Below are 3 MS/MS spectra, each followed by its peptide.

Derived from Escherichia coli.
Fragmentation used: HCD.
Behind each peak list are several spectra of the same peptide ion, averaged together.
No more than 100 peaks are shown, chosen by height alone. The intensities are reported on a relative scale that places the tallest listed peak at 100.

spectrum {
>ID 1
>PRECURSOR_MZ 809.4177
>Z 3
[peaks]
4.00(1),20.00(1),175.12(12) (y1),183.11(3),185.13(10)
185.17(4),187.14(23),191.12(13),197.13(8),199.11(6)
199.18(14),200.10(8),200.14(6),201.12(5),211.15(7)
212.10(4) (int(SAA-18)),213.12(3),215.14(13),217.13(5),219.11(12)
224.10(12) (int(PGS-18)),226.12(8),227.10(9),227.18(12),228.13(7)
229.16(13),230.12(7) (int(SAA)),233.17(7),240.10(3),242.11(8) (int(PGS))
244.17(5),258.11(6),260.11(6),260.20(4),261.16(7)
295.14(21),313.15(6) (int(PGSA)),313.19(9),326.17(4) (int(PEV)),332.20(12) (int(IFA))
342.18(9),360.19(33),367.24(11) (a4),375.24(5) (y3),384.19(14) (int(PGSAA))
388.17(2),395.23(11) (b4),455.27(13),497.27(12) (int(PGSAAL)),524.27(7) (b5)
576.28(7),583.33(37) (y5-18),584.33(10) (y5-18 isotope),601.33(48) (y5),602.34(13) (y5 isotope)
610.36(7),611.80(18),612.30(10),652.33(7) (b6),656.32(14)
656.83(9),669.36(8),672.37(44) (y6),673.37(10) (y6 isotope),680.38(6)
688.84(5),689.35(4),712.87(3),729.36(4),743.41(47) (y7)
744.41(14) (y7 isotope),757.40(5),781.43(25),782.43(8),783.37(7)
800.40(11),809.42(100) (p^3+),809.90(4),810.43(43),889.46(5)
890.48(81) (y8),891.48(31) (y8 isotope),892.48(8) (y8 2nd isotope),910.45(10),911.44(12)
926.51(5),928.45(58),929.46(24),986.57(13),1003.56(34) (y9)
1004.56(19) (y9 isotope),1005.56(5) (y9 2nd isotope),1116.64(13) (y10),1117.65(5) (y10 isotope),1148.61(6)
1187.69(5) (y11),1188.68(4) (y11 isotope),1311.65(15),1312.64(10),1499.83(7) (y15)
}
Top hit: Q(pyro)ALVEQM(ox)QPGSAALIFAAPEVTR, very strong, 99%
Modifications: cyclisation to pyroglutamate on Q1 and oxidation on M7
Backbone bonds with an ion: 13 of 22

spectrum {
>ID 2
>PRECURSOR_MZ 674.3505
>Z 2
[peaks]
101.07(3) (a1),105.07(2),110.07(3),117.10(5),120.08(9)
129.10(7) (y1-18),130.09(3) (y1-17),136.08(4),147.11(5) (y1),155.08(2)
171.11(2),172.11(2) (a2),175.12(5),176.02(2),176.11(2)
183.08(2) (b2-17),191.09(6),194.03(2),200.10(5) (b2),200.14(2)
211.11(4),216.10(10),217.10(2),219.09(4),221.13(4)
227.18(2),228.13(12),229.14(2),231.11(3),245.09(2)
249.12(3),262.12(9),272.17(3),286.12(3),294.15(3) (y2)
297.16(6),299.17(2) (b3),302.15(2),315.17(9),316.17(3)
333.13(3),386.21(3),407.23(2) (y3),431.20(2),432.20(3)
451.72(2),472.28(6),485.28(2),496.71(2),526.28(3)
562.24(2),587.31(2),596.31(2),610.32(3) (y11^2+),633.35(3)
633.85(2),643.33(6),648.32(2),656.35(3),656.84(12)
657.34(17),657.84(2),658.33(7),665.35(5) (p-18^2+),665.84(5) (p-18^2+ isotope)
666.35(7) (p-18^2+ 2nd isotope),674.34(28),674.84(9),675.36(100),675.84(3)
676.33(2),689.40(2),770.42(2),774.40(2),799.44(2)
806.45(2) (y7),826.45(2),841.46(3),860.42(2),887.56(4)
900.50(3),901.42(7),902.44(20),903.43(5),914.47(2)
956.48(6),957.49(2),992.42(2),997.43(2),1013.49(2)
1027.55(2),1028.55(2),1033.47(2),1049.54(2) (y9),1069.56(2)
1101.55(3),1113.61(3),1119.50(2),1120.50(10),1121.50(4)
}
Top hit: QAVNENTALLM(ox)K, strong, 90%
Modifications: oxidation on M11
Backbone bonds with an ion: 7 of 11

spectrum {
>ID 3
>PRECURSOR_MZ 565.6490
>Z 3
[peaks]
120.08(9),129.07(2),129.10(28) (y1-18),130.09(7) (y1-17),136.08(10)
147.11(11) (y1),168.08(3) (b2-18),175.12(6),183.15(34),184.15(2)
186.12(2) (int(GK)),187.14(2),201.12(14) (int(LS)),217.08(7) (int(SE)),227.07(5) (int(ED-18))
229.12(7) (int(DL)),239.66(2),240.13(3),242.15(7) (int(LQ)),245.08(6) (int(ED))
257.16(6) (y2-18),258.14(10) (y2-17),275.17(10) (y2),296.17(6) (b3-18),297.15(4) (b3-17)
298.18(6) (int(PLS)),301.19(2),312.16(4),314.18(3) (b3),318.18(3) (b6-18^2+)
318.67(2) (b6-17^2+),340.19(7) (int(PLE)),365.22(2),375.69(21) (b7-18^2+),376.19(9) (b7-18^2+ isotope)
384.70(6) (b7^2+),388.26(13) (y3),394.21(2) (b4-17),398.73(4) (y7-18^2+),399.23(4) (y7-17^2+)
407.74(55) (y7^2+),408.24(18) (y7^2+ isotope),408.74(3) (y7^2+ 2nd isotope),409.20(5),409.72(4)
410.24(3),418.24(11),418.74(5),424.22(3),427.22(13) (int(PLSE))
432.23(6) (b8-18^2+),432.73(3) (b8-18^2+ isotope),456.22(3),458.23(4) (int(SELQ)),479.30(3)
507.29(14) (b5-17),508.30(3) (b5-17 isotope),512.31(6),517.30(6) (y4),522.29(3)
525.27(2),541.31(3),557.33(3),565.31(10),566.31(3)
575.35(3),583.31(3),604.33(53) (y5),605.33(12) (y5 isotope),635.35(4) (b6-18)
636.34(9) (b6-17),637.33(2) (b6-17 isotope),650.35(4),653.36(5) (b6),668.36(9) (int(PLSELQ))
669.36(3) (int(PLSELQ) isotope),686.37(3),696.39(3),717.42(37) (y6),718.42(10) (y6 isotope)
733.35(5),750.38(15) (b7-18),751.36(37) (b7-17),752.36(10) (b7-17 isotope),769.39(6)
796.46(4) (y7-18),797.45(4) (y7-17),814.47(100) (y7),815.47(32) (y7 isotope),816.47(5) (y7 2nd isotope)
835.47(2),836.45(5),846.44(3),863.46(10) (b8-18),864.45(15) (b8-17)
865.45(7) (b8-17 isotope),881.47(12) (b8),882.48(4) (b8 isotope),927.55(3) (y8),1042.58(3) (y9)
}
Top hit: QGKPLEDLPLSELQK, very strong, 99%
Modifications: none
Backbone bonds with an ion: 10 of 14